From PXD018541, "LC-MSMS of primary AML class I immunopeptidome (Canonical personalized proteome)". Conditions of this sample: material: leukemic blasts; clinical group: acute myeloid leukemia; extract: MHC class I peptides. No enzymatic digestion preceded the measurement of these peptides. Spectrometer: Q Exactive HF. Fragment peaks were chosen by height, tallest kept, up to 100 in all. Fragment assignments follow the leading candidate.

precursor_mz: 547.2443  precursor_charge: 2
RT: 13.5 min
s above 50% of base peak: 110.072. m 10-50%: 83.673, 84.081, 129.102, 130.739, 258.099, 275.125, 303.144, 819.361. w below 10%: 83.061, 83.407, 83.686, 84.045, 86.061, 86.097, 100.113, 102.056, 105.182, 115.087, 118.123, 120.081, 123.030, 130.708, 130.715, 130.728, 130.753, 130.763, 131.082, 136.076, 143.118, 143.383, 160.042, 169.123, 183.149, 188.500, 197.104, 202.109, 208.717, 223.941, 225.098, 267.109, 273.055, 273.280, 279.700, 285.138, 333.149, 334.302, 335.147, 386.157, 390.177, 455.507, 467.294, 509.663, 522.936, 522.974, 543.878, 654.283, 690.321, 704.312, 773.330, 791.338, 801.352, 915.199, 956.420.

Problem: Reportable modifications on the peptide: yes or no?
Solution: No, none to report.

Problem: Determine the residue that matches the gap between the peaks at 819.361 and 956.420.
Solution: Gap 137.059: histidine (H), residue mass 137.059.

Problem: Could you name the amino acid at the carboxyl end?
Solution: Phenylalanine, symbol F.

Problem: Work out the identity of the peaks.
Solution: 303.144 [y2 +HF] | 390.177 [y3 +S] | 690.321 [y6 +ATQ] | 819.361 [y7 +E] | 956.420 [y8 +H] | 275.125 [b2 +HH] | 704.312 [b6] | 791.338 [b7 +S] | 801.352 [y7-H2O] | 386.157 [b3-H2O] | 773.330 [b7-H2O] | 197.104 [internal SH-CO] | 225.098 [internal SH] | 267.109 [internal HE] | 84.045 [immonium E-H2O] | 102.056 [immonium E] | 110.072 [immonium H] | 120.081 [immonium F]

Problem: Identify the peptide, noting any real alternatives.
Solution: HHEATQSHF - 0.99

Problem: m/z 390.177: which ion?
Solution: For m/z 390.177, the assignment is y3: the last 3 residues (SHF), charge 1+.